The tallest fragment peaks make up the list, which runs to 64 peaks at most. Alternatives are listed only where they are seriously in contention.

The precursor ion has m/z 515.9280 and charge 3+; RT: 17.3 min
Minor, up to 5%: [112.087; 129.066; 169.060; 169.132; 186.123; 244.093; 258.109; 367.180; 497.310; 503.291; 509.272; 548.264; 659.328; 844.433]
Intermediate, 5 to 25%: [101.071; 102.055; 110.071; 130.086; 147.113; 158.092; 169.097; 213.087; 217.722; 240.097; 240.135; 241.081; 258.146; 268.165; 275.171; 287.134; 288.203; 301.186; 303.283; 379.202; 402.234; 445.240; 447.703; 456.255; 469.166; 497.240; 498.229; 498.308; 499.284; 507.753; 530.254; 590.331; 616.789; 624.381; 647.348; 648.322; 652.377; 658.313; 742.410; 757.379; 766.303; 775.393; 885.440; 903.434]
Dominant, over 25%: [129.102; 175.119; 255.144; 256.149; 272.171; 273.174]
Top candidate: TRPTPVKGEESC[Carbamidomethyl]GK (0.90)
Modifications: carbamidomethylation on C12
Chemical formula: C63H108N20O23S
Monoisotopic mass: 1544.7617 Da
Bonds covered: 5 of 13
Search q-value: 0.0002
Protein match: Leucine-rich repeat-containing protein 7 (LRRC7, Q96NW7)
Species: Homo sapiens
Observed mass: 1544.762 Da
Matched peaks: y1 (147.11), y7 (766.30), y8(2+) (447.70), y9(2+) (497.24), b4 (456.26), b6 (652.38), y1-H2O (129.10), y1-NH3 (130.09), y2-H2O (186.12), a6 (624.38), imm E (102.06), imm R-NH3 (112.09)

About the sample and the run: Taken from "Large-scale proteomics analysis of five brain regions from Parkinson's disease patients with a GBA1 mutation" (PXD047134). Taxonomy: Homo sapiens. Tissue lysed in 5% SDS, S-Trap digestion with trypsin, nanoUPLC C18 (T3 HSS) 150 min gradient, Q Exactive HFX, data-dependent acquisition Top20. Sample conditions: material: brain tissue; clinical group: idiopathic Parkinson's disease. Digestion enzyme: trypsin. Fragmentation: HCD.